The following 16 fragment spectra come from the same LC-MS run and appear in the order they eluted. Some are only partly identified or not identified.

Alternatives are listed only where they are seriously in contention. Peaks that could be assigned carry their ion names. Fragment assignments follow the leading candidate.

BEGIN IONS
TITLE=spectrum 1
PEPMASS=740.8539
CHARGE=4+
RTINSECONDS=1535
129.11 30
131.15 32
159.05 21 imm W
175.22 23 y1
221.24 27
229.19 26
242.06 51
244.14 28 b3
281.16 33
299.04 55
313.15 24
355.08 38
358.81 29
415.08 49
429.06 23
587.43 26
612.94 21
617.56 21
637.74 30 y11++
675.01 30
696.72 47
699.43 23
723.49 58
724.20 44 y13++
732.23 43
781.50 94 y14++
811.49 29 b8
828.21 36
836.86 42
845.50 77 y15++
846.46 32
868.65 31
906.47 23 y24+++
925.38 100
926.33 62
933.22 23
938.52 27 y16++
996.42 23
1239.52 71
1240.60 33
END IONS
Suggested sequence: DGAARPKDEGSWQDGDSSQEITRLQGR at M+1 (0.90)
Modifications: none; Elemental formula: C120H191N41O47; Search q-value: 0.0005; Source protein: 182 kDa tankyrase-1-binding protein (Tnks1bp1, P58871); Residues: 1030-1056; Species: Mus musculus

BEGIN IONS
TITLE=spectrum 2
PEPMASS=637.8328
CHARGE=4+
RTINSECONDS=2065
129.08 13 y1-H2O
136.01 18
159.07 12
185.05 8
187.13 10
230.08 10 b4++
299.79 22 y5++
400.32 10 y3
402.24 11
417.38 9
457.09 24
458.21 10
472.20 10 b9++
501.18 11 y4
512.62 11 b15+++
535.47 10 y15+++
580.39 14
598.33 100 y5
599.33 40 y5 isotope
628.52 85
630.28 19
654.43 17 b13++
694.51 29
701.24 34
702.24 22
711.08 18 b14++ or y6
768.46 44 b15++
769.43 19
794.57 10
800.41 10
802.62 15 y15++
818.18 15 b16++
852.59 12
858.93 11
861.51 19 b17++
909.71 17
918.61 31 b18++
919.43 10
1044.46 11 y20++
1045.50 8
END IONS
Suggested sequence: M[+15.9949]SSHGKDPSPGPLIDVSNIPTPRK at M+2 (0.85)
Modifications: oxidation on M1; Elemental formula: C109H180N32O36S; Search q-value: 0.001; Source protein: Exocyst complex component 4 (Exoc4, O35382); Residues: 218-241; Species: Mus musculus

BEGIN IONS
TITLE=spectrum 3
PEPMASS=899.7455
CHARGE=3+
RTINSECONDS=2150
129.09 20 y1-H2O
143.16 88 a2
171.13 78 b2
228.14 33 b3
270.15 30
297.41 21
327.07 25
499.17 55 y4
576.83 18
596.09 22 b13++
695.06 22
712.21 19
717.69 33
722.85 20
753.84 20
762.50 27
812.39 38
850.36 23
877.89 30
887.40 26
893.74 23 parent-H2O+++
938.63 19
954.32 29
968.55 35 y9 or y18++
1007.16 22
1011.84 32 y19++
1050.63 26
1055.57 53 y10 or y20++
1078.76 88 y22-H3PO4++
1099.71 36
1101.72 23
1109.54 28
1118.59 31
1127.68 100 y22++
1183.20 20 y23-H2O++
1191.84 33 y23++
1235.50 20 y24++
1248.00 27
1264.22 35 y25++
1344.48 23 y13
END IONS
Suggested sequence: VAGSEGSSSTLVDYTSTSSTGGS[+79.9663]PVRK (0.50); else VAGSEGSSSTLVDYTS[+79.9663]TSSTGGSPVRK (0.10); else VAGSEGSSSTLVDYTST[+79.9663]SSTGGSPVRK (0.05); else VAGSEGSSSTLVDYTSTSS[+79.9663]TGGSPVRK (0.05)
The fragments leave the site open.

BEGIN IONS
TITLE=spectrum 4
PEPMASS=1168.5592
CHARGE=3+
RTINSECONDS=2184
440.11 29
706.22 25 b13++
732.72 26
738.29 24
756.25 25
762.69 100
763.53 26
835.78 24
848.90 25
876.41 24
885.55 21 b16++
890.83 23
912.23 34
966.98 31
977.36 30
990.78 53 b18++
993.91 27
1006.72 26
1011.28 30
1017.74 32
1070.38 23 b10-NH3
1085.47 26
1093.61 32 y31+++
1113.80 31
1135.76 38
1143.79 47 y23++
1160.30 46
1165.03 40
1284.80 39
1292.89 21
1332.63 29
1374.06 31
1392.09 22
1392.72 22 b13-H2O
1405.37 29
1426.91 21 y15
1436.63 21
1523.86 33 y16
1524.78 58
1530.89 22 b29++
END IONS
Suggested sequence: AGPAWM[+15.9949]VTRTEGHEETPLPPAQSQTQEGGPAAGK at M+1 (0.35)

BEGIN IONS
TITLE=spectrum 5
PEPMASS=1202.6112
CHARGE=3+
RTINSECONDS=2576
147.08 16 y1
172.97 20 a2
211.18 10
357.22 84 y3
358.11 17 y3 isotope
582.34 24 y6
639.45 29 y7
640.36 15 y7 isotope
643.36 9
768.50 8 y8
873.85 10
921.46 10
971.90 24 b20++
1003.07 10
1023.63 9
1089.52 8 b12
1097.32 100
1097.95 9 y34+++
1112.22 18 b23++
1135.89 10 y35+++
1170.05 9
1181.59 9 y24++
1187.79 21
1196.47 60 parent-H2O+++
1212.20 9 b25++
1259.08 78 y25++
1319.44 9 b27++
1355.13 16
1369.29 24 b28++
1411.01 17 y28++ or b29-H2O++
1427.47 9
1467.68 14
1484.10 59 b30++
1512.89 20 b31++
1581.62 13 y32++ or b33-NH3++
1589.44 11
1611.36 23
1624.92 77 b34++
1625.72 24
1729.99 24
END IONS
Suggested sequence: SLDGAAAAESTDRSPRPTSAPAIAQ[+0.9840]SQVTEGPGAPIK (0.40); else SLDGAAAAESTDRSPRPTSAPAIAQSQVTEGPGAPIK at M+1 (0.20); else SLDGAAAAESTDRSPRPTSAPAIAQSQ[+0.9840]VTEGPGAPIK (0.15)

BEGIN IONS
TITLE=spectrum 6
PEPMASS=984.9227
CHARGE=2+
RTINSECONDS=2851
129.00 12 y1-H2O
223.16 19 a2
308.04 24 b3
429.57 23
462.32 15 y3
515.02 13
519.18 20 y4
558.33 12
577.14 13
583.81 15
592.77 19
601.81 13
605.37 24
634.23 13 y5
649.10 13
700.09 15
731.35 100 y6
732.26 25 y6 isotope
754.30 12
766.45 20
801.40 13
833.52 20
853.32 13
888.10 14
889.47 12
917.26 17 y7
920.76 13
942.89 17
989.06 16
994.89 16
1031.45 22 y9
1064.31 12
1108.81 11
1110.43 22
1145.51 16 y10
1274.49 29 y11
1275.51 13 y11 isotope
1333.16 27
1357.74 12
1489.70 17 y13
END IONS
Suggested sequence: SYGATSQENGGWPN[+0.9840]GWEK (0.98)
Modifications: deamidation on N14; Elemental formula: C86H117N23O31; Precursor error: +1.1 ppm; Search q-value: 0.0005; Source protein: Vesicular glutamate transporter 2 (Slc17a6, Q8BLE7); Residues: 543-560; Species: Mus musculus

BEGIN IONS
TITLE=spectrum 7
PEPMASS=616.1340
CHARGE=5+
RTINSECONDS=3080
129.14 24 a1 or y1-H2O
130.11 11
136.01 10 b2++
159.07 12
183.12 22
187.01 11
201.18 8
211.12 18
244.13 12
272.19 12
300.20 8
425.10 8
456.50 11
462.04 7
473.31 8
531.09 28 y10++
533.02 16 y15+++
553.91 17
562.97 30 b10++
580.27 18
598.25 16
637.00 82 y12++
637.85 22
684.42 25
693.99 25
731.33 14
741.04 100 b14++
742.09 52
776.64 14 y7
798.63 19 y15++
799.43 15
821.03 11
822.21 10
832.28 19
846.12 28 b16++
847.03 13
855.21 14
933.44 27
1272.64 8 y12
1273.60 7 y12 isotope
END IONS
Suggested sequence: RLGRQESPLSLGADPLLPDGVQRPMASSK at M+1 (0.90)
Modifications: none; Elemental formula: C131H223N41O42S; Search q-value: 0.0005; Source protein: Microtubule-associated serine/threonine-protein kinase 1 (Mast1, Q9R1L5); Residues: 1332-1360; Species: Mus musculus

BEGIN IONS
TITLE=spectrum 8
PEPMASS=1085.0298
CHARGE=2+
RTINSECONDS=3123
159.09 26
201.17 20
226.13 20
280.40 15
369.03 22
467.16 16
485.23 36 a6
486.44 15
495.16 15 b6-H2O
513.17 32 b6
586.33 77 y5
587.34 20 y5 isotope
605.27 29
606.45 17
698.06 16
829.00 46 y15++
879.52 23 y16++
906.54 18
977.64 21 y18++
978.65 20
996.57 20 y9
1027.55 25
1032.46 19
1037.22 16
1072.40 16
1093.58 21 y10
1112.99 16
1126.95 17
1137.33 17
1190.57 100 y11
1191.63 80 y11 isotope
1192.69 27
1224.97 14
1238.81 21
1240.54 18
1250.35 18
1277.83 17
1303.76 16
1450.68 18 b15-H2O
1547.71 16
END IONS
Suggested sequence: GASPVTPSTT[+79.9663]PPPPTDPQLTK (0.50); else GASPVTPS[+79.9663]TTPPPPTDPQLTK (0.15); else GASPVTPST[+79.9663]TPPPPTDPQLTK (0.10)
The fragments leave the site open.

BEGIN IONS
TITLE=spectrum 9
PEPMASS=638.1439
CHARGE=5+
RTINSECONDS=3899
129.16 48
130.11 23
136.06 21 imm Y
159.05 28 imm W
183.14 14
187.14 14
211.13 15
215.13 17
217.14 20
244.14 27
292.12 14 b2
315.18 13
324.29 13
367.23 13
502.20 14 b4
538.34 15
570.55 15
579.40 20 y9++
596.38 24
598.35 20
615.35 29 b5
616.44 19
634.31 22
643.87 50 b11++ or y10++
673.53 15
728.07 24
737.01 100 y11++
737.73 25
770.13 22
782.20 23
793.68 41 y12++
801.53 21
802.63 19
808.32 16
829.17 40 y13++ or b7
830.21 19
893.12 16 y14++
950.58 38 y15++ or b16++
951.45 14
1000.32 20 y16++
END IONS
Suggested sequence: YKPIILTDDQVDQALWEEQVLQKERK at M+1 (0.99)
Modifications: none; Elemental formula: C143H229N37O45; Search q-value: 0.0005; Source protein: Mitochondrial import inner membrane translocase subunit Tim29 (Timm29, Q8BGX2); Residues: 223-248; Species: Mus musculus

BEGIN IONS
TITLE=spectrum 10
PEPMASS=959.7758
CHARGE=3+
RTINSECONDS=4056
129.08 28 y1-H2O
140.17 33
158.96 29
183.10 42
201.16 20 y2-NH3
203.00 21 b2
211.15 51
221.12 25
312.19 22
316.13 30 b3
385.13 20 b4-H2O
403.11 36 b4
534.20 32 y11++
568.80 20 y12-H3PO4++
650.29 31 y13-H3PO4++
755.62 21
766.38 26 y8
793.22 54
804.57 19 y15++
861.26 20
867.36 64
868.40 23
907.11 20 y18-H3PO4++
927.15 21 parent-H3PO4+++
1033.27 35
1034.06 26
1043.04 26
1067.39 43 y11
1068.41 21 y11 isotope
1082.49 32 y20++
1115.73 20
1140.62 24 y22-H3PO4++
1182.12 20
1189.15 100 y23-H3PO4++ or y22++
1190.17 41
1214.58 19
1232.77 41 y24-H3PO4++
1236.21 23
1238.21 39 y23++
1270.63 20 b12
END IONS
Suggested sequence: SDISPLTPRESSPLYS[+79.9663]PGFSDSTSAAK (0.95)
Modifications: phosphorylation on S16; Elemental formula: C121H190N31O48P; Precursor error: -2.1 ppm; Source protein: Microtubule-associated protein 1B (Map1b, P14873); Residues: 1778-1804; Species: Mus musculus

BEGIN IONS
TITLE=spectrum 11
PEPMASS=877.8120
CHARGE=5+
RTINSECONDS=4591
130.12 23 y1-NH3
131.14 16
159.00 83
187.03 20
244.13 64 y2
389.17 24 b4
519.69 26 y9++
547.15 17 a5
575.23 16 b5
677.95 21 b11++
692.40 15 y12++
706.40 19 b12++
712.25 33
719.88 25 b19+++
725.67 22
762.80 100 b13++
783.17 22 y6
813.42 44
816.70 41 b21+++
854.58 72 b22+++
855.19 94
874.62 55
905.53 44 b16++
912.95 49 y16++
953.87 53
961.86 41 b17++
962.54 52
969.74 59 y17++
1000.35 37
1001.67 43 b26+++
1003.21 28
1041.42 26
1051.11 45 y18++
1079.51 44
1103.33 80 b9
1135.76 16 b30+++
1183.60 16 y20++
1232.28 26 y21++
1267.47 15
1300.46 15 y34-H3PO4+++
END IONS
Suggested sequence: ASDDWWEGRHNGIDGLIPHQYIVVQDTEDGVVERSS[+79.9663]PK (0.75); else ASDDWWEGRHNGIDGLIPHQYIVVQDTEDGVVERS[+79.9663]SPK (0.20)
The fragments leave the site open.
Source protein: SLIT-ROBO Rho GTPase-activating protein 2 (Srgap2, Q91Z67); Residues: 761-798; Species: Mus musculus

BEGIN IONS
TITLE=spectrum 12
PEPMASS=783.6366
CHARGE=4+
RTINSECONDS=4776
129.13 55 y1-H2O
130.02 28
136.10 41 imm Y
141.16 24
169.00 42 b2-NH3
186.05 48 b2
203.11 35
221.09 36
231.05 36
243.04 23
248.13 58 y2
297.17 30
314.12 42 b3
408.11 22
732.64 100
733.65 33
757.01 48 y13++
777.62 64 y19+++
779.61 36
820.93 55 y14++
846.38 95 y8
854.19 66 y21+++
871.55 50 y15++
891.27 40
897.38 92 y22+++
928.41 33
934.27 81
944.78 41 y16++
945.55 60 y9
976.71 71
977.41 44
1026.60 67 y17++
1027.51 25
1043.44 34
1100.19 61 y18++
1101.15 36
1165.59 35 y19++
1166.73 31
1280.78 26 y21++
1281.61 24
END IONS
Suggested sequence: ANQQETEMFYFTKFKEYVNGSNLITK at M+1 (0.99)
Modifications: none; Elemental formula: C142H212N34O44S; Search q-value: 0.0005; Source protein: SLIT-ROBO Rho GTPase-activating protein 3 (Srgap3, Q812A2); Residues: 430-455; Species: Mus musculus

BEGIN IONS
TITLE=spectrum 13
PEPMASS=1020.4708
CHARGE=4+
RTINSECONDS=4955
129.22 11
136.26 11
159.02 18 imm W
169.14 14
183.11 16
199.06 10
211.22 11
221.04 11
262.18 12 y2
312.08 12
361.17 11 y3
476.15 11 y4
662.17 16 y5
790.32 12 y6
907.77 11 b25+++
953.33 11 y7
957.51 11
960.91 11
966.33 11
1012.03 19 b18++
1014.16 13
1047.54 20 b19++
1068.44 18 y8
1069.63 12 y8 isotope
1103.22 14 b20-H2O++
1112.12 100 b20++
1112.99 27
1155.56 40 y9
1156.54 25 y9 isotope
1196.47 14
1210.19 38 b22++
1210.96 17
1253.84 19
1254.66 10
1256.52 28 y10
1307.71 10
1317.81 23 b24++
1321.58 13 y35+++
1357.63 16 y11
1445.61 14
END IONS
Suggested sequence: DWGRNWSDRSIFSGIGSTAEPVSQSTTSDYQWDVSR at M+1 (0.90)
Modifications: none; Elemental formula: C176H257N51O62; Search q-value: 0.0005; Source protein: Protein LYRIC (Mtdh, Q80WJ7); Residues: 332-367; Species: Mus musculus

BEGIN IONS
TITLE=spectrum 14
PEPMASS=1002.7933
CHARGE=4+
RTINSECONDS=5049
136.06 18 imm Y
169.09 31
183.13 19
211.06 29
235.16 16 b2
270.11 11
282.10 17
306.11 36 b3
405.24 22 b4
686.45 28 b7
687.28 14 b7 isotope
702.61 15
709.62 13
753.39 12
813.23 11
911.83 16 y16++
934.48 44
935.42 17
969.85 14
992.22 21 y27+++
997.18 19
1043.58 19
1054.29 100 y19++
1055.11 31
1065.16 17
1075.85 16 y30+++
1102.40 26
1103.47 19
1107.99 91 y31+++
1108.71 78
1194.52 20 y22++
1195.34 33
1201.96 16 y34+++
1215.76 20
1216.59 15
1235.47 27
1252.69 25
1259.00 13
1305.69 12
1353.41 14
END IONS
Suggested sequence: SFAVPAIPPPGPPLYDPALPSTPLLSQQALNHHIHSVK at M+1 (0.50); else SFAVPAIPPPGPPLYDPALPSTPLLSQQALN[+0.9840]HHIHSVK (0.15); else SFAVPAIPPPGPPLYDPALPSTPLLSQQ[+0.9840]ALNHHIHSVK (0.10); else SFAVPAIPPPGPPLYDPALPSTPLLSQ[+0.9840]QALNHHIHSVK (0.10)

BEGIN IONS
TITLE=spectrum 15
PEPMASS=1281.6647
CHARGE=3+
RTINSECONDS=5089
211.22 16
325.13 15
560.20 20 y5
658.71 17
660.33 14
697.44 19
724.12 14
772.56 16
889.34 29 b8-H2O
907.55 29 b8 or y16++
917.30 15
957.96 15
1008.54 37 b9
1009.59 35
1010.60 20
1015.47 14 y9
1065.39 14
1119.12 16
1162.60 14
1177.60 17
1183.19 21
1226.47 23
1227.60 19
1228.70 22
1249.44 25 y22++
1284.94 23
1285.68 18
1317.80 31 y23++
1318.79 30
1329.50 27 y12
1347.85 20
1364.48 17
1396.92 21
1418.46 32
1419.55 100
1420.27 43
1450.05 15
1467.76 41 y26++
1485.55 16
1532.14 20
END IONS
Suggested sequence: ADLQNHLDTAQHALQDKQQELNKVSVQLDQLTAK at M+2 (0.35); else ADLQN[+0.9840]HLDTAQHALQDKQQELNKVSVQLDQLTAK at M+1 (0.10); else ADLQNHLDTAQHALQDKQQELN[+0.9840]KVSVQLDQLTAK at M+1 (0.05)
Either deamidation, or the instrument picked a heavier isotope.

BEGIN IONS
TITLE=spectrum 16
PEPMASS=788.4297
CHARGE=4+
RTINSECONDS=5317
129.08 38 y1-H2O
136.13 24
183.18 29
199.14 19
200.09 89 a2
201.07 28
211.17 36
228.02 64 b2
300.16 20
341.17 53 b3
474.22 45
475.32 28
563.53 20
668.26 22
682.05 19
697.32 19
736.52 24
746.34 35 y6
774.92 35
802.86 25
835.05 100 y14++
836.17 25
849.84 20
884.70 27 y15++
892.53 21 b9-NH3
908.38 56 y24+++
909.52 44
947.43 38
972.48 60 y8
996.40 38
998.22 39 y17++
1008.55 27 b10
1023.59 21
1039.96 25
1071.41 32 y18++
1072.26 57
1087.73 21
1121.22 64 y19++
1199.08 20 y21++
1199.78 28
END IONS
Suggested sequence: NLISPDLGVVFLNVPENLKDPEPNIKM[+15.9949]K at M+1 (0.80); else NLISPDLGVVFLNVPENLKDPEP[+15.9949]NIKMK at M+1 (0.05)
The fragments leave the site open.
Source protein: Microtubule-associated protein 1B (Map1b, P14873); Residues: 348-375; Species: Mus musculus

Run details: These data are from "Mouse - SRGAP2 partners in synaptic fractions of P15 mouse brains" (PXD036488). Organism of origin: Mus musculus. The sample: strain: Swiss; material: brain synaptic membrane fraction; time: postnatal day 15; extract: co-immunoprecipitation, on-bead tryptic digest. The digestion used trypsin. How were the spectra acquired? On Orbitrap Fusion, using HCD. Fragments were measured at unit resolution, so match them within 0.5 m/z.